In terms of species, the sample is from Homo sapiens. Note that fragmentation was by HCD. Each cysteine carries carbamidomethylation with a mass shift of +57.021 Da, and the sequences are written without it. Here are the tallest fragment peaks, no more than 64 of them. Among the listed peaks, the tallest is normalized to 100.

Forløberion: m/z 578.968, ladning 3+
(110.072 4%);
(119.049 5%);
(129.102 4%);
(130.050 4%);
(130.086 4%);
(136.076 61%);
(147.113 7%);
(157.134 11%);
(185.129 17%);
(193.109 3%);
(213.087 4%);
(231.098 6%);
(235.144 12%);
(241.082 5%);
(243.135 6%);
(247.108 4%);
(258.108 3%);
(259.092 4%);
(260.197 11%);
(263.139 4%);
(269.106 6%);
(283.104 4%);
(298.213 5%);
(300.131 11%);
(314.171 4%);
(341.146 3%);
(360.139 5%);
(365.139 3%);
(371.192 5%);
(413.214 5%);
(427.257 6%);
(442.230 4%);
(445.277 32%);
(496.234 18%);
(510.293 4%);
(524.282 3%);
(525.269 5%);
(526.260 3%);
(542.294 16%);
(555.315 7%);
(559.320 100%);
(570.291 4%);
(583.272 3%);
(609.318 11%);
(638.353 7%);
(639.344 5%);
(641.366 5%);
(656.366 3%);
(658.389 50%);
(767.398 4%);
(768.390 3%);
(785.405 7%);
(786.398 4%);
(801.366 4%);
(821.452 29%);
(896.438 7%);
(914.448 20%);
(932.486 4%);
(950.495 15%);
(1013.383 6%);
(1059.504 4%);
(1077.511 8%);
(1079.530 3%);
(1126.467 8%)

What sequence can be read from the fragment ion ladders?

The 3+ precursor ion, m/z 578.968, has neutral mass 1733.882 Da.

In the y series, reading runs from the C-terminus and begins at water plus a proton (19.018):
y1 147.113: +128.095 = K
y2 260.197: +113.084 = L/I
y4 445.277: +185.080 = tentatively A + N, or G + Q, order unknown
y5 559.320: +114.043 = N
y6 658.389: +99.069 = V
y7 821.452: +163.063 = Y
y8 950.495: +129.043 = E
y9 1079.530: +129.035 = E
Subtract the last y ion from the whole peptide (MH+): 655.36 = residues left unassigned

b ladder as read from the N-terminus, with a proton (1.007) as the base:
b2 185.129: +184.122 = tentatively A + L/I, order unknown
b3 298.213: +113.084 = L/I
b4 427.257: +129.044 = E
b5 555.315: +128.058 = Q
b6 656.366: +101.051 = T
b7 785.405: +129.039 = E
b8 914.448: +129.043 = E
b9 1077.511: +163.063 = Y

Partial sequence: [gap 184.122]LEQTEEYVN[gap 185.080]LK. Leu and Ile weigh the same, so both are written L.

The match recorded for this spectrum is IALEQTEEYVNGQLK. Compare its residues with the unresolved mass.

IA weighs 184.121, for the gap of 184.122.
GQ weighs 185.080, for the gap of 185.080.
Peptide mass: 1733.884 Da (calculated).

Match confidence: 99%
Peaks accounted for:
mz,ion
129.102,y1-H2O
130.086,y1-NH3
136.076,immonium Y
147.113,y1
157.134,a2
185.129,b2
213.087,internal TE-H2O
231.098,internal TE
235.144,internal YV-CO
241.082,internal EE-H2O
243.135,internal LE
258.108,internal EQ
259.092,internal EE
260.197,y2
263.139,internal YV
298.213,b3
300.131,internal NGQ
314.171,internal ALE
360.139,internal TEE
371.192,internal LEQ
413.214,internal NGQL
427.257,b4
442.230,internal ALEQ
445.277,y4
542.294,y5-NH3
555.315,b5
559.320,y5
638.353,b6-H2O
641.366,y6-NH3
656.366,b6
658.389,y6
767.398,b7-H2O
785.405,b7
821.452,y7
896.438,b8-H2O
914.448,b8
932.486,y8-H2O
950.495,y8
1059.504,b9-H2O
1077.511,b9
1079.530,y9